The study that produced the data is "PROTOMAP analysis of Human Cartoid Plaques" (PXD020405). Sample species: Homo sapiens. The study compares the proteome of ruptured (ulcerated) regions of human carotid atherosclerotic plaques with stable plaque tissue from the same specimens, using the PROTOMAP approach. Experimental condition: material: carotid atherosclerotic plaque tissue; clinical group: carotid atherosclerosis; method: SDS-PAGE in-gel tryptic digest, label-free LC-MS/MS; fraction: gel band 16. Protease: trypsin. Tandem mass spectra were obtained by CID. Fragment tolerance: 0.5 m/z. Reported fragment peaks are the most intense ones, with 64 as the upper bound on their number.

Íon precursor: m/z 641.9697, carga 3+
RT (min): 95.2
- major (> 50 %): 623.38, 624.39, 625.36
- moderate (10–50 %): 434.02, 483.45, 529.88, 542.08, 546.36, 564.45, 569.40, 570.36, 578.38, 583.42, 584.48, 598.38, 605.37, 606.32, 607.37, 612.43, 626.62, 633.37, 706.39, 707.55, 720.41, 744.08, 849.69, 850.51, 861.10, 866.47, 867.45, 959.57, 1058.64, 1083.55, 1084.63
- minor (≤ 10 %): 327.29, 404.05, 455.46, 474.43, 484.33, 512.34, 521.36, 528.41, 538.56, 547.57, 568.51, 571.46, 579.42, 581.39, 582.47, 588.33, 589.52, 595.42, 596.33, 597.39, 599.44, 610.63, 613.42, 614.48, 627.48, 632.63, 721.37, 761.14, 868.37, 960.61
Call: LLATLC(cam)SAEVC(cam)QC(pam)AEGK
P(correct): 0.70
Observed mass: 1922.887 Da
Labelled peaks:
mz,ion
866.47,y7
959.57,b9
849.69,y15++
529.88,b10++
483.45,y8++
861.10,b15++
706.39,y6
583.42,y10++
434.02,y7++
578.38,y5
1058.64,b10
761.14,b13++
512.34,b5
960.61,b9 isotope
579.42,y5 isotope